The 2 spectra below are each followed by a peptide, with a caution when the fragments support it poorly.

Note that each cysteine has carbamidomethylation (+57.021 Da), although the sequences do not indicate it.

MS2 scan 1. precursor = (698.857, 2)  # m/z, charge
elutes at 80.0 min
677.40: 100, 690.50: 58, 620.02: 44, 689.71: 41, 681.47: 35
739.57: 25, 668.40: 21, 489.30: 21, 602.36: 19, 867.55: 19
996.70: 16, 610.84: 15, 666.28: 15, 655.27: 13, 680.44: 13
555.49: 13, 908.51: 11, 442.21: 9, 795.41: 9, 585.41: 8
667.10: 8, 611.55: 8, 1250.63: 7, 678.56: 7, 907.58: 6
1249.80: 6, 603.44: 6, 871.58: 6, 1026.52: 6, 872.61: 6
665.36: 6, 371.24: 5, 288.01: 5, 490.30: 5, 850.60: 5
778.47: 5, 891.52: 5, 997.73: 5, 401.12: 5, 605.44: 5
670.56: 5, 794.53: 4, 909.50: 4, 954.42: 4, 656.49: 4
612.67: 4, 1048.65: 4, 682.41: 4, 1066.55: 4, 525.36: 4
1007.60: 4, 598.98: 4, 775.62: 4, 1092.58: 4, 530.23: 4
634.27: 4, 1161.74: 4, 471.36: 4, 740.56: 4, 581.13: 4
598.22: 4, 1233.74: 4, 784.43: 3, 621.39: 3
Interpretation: [+43.0058]-DELEQHLGTIAK - 60%
Peak identities: 489.30 -> y5 | 602.36 -> y6 | 739.57 -> y7 | 867.55 -> y8 | 996.70 -> y9 | 555.49 -> y10++ | 620.02 -> y11++ | 288.01 -> b2 | 401.12 -> b3 | 530.23 -> b4 | 795.41 -> b6 | 908.51 -> b7 | 1066.55 -> b9 | 1250.63 -> b11 | 471.36 -> y5-H2O | 585.41 -> y6-NH3 | 850.60 -> y8-NH3 | 1092.58 -> y10-NH3 | 610.84 -> y11-H2O++ | 778.47 -> b6-NH3 | 891.52 -> b7-NH3 | 1048.65 -> b9-H2O | 1161.74 -> b10-H2O | 1233.74 -> b11-NH3 | 689.71 -> p-H2O++ | 490.30 -> y5 isotope | 603.44 -> y6 isotope | 740.56 -> y7 isotope | 909.50 -> b7 isotope | 997.73 -> y9 isotope

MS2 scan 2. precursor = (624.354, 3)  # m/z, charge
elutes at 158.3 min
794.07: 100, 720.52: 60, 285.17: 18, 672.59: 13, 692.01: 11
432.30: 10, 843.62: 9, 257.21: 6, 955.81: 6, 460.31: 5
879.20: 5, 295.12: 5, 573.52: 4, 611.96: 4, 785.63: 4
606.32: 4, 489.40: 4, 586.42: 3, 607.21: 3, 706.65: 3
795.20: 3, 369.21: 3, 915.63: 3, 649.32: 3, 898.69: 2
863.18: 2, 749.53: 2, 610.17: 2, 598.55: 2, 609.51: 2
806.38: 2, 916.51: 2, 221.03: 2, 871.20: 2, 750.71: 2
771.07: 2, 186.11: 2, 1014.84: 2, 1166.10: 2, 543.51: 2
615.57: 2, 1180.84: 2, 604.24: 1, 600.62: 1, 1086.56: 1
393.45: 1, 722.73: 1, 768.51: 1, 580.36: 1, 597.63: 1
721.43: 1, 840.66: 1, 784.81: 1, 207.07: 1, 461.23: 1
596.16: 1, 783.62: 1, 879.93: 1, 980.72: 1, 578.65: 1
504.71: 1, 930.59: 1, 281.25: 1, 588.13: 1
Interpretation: [+43.0058]-AAVFGCGPIGLLVIEALK - 80%
Peak identities: 460.31 -> y4 | 573.52 -> y5 | 672.59 -> y6 | 785.63 -> y7 | 898.69 -> y8 | 955.81 -> y9 | 611.96 -> y12++ | 692.01 -> y13++ | 720.52 -> y14++ | 794.07 -> y15++ | 843.62 -> y16++ | 879.20 -> y17++ | 285.17 -> b3 | 432.30 -> b4 | 489.40 -> b5 | 649.32 -> b6 | 863.18 -> b17++ | 257.21 -> a3 | 461.23 -> y4 isotope

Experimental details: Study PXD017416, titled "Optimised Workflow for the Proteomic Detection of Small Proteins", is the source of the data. Sample: Bacillus subtilis subsp. subtilis str. 168. Sample details: strain: 168 trp+; material: cells; extract: Lys-C digest; method: LTQ Orbitrap Elite, CID. Fragmentation mode: CID. Expect fragment mass errors of up to 0.5 m/z.